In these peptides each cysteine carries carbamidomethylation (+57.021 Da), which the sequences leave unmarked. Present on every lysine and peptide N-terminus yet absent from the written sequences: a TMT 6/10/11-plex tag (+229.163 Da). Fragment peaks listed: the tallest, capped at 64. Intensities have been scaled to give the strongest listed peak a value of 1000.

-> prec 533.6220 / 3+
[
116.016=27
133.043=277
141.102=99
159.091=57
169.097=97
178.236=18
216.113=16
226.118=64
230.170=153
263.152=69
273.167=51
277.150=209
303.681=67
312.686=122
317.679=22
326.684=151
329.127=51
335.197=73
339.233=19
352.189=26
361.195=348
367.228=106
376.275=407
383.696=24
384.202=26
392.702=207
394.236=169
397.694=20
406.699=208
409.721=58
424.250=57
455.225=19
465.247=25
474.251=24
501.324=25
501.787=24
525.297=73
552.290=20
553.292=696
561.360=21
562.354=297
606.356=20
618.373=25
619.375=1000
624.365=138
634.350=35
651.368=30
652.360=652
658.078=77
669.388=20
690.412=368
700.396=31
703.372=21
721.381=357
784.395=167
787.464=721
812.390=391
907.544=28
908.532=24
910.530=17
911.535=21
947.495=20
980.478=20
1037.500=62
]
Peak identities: 230.170 = whole tag, 317.679 = y3-H2O^2, 367.228 = y4-H2O^2, 376.275 = y1, 947.495 = b7
Peptide call: MEAESAVFEK
Probability correct: 0.60

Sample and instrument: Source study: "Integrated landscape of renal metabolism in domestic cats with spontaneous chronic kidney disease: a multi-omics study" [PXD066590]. Organism: Felis catus. Experimental condition: material: kidney cortex. The digest was prepared with trypsin. Instrument | Orbitrap Fusion Lumos.